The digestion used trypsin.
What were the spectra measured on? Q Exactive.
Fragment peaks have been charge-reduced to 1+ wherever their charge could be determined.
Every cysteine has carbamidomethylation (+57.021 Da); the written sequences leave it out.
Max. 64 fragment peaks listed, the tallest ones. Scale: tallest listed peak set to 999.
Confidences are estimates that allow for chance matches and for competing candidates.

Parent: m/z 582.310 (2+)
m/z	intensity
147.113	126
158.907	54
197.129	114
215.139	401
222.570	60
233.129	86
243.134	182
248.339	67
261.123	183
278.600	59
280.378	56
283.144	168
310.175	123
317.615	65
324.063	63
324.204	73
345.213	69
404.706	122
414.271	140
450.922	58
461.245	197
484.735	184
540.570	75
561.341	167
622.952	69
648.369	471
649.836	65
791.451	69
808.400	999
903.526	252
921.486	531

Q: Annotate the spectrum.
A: 147.113 y1; 414.271 y4; 561.341 y5; 648.369 y6; 808.400 y7; 404.706 y7^2; 921.486 y8; 461.245 y8^2; 243.134 b2; 215.139 a2

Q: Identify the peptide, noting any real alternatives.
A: {"ELLCSFGPLK": "confident"}

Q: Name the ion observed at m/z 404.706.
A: The ion observed at m/z 404.706 is y7^2. It represents the last 7 residues (CSFGPLK), charge 2+.